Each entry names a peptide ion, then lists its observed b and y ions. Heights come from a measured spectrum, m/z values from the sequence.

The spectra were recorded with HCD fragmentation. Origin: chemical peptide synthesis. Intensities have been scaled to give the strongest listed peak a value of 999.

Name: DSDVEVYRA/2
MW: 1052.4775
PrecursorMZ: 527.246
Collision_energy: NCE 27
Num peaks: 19
203.066 173 b2
246.156 67 y2
318.093 653 b3
319.169 4 y5 2+
368.703 30 y6 2+
409.219 269 y3
417.162 129 b4
426.217 6 y7 2+
469.733 4 y8 2+
482.722 8 b8 2+
508.288 396 y4
546.204 73 b5
637.330 999 y5
645.273 18 b6
736.399 239 y6
808.336 1 b7
851.426 238 y7
938.458 5 y8
964.437 1 b8

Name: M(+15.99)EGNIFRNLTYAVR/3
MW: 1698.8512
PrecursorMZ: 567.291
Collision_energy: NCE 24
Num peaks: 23
175.119 18 y1
254.648 30 y4 2+
274.187 7 y2
277.085 137 b2
305.171 26 y5 2+
334.107 32 b3
345.224 65 y3
432.705 26 b7 2+
448.150 36 b4
489.727 62 b8 2+
496.785 87 y8 2+
508.288 227 y4
570.320 335 y9 2+
596.793 47 b10 2+
609.336 269 y5
626.862 131 y10 2+
683.883 123 y11 2+
712.394 999 y12 2+
713.843 8 b12 2+
722.420 9 y6
776.915 256 y13 2+
836.462 35 y7
978.446 9 b8

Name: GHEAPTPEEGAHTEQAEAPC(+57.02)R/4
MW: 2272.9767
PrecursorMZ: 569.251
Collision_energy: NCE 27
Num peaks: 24
175.119 72 y1
195.088 92 b2
216.605 185 y3 2+
252.123 65 y4 2+
297.138 96 b6 2+
324.130 93 b3
345.664 48 b7 2+
395.167 350 b4
410.185 56 b8 2+
432.202 709 y3
503.239 477 y4
561.246 999 y15 3+
593.268 530 b6
614.935 315 b18 3+
632.282 338 y5
663.796 226 y12 2+
703.319 136 y6
722.310 124 b14 2+
728.318 302 y13 2+
786.340 233 b15 2+
792.839 114 y14 2+
821.858 251 b16 2+
841.365 355 y15 2+
886.380 153 b17 2+

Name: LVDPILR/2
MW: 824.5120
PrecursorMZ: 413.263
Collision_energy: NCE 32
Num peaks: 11
175.119 102 y1
213.160 100 b2
249.674 64 y4 2+
288.203 29 y2
307.187 5 y5 2+
328.187 28 b3
401.287 30 y3
425.239 2 b4
498.340 999 y4
613.367 283 y5
712.435 69 y6

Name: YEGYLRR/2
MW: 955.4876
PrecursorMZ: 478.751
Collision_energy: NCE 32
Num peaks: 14
175.119 447 y1
293.113 247 b2
304.187 27 y4 2+
331.220 30 y2
332.698 999 y5 2+
350.135 119 b3
397.219 209 y6 2+
444.304 51 y3
513.198 15 b4
607.367 21 y4
626.282 8 b5
664.389 239 y5
782.383 134 b6
793.432 95 y6

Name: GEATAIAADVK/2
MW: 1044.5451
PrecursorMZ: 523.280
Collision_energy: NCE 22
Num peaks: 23
147.113 82 y1
187.071 999 b2
246.181 239 y2
258.108 549 b3
308.687 4 y6 2+
344.205 20 y7 2+
359.156 385 b4
361.208 114 y3
394.729 109 y8 2+
430.193 268 b5
430.248 253 y9 2+
432.245 232 y4
494.769 17 y10 2+
503.282 729 y5
543.277 172 b6
614.314 87 b7
616.366 933 y6
685.352 29 b8
687.404 854 y7
788.451 706 y8
800.378 27 b9
859.488 763 y9
899.447 22 b10

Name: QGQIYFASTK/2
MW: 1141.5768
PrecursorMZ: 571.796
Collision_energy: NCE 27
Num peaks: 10
147.113 190 y1
186.087 103 b2
314.146 126 b3
335.193 173 y3
406.230 240 y4
553.298 639 y5
716.361 999 y6
829.445 336 y7
957.504 94 y8
1014.525 104 y9

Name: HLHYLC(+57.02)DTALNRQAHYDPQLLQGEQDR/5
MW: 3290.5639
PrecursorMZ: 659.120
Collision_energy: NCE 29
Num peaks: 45
175.119 90 y1
209.606 8 y3 2+
251.150 253 b2
276.140 18 b4 2+
290.146 44 y2
302.638 14 y5 2+
332.682 32 b5 2+
366.667 66 y6 2+
388.209 41 b3
412.697 26 b6 2+
418.204 117 y3
423.209 50 y7 2+
470.211 16 b7 2+
520.735 22 b8 2+
547.247 71 y4
551.273 40 b4
556.253 6 b9 2+
557.269 24 y14 3+
565.279 7 b14 3+
592.307 44 y10 2+
604.269 782 y5
610.965 52 b15 3+
612.795 32 b10 2+
649.820 12 y11 2+
664.357 18 b5
665.320 23 b16 3+
703.662 509 b17 3+
732.327 729 y6
736.013 106 b18 3+
778.699 999 b19 3+
785.060 11 y20 3+
811.896 12 b13 2+
816.394 265 b20 3+
845.411 185 y7
847.415 74 b14 2+
854.089 26 b21 3+
876.745 9 y22 3+
915.944 39 b15 2+
939.414 13 b7
958.495 55 y8
997.476 42 b16 2+
1054.990 153 b17 2+
1086.554 11 y9
1167.545 24 b19 2+
1183.607 12 y10

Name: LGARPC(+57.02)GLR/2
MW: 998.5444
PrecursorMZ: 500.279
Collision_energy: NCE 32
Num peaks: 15
171.113 273 b2
175.119 748 y1
242.150 50 b3
301.658 107 y5 2+
345.224 38 y3
356.682 68 b7 2+
379.708 38 y6 2+
398.251 302 b4
413.224 84 b8 2+
415.227 61 y7 2+
443.737 80 y8 2+
505.255 32 y4
602.308 999 y5
712.356 216 b7
825.440 434 b8

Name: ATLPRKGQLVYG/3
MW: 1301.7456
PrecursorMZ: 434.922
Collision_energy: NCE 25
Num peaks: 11
173.092 318 b2
239.103 999 y2
286.176 26 b3
426.756 29 b8 2+
483.298 336 b9 2+
509.296 125 y9 2+
532.832 696 b10 2+
565.838 316 y10 2+
614.364 168 b11 2+
616.362 203 y11 2+
852.505 43 b8

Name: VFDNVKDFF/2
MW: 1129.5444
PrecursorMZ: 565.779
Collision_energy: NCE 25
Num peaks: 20
166.086 375 y1
247.144 401 b2
313.155 55 y2
362.171 104 b3
385.198 3 y6 2+
409.706 20 b7 2+
428.182 4 y3
442.711 4 y7 2+
476.214 83 b4
483.240 23 b8 2+
516.245 187 y8 2+
556.277 260 y4
575.282 65 b5
655.345 108 y5
703.377 6 b6
769.388 171 y6
818.404 107 b7
884.415 999 y7
965.473 229 b8
1031.483 310 y8

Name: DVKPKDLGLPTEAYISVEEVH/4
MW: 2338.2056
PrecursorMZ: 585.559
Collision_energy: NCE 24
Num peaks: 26
156.077 210 y1
215.103 63 b2
255.145 68 y2
306.653 45 y5 2+
343.198 36 b3
350.169 100 y6 2+
384.188 57 y3
406.711 143 y7 2+
455.586 47 b13 3+
483.785 15 b9 2+
488.243 16 y8 2+
509.940 40 b14 3+
513.230 391 y4
576.645 70 b16 3+
582.835 21 b11 2+
612.299 257 y5
647.356 206 b12 2+
682.875 956 b13 2+
683.372 689 b6
699.331 999 y6
764.406 795 b14 2+
812.415 167 y7
820.948 102 b15 2+
864.464 48 b16 2+
966.562 63 b9
975.478 26 y8

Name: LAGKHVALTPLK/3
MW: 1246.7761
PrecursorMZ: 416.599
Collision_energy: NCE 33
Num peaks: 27
147.113 723 y1
179.128 9 y3 2+
185.128 221 b2
242.150 26 b3
254.156 24 b5 2+
260.197 174 y2
303.690 40 b6 2+
357.250 999 y3
370.245 32 b4
395.750 27 b8 2+
439.777 511 y8 2+
446.274 70 b9 2+
458.297 274 y4
494.801 61 b10 2+
503.824 52 y9 2+
507.304 68 b5
532.335 204 y10 2+
567.853 572 y11 2+
571.381 146 y5
606.372 75 b6
642.419 549 y6
677.409 151 b7
741.487 364 y7
790.493 29 b8
878.546 227 y8
891.541 38 b9
988.594 42 b10

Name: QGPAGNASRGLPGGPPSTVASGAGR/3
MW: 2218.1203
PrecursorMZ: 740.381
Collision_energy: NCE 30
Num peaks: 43
175.119 24 y1
186.087 98 b2
232.140 19 y2
283.140 61 b3
303.178 8 y3
354.177 31 b4
360.199 64 y4
411.199 31 b5
447.231 138 y5
448.720 15 b10 2+
451.738 83 y10 2+
500.265 999 y11 2+
505.262 66 b11 2+
518.268 332 y6
528.775 55 y12 2+
553.789 11 b12 2+
557.286 10 y13 2+
582.299 11 b13 2+
605.812 696 y14 2+
610.810 71 b14 2+
617.337 144 y7
659.337 40 b15 2+
662.354 11 y15 2+
718.384 136 y8
768.916 24 y17 2+
805.416 139 y9
812.432 110 y18 2+
839.412 11 b9
847.950 118 y19 2+
902.469 554 y10
904.972 143 y20 2+
933.482 359 y21 2+
969.001 111 y22 2+
994.501 32 b23 2+
999.522 122 y11
1009.517 146 b11
1017.527 298 y23 2+
1046.038 88 y24 2+
1056.543 48 y12
1113.565 82 y13
1163.592 17 b13
1210.617 188 y14
1220.613 83 b14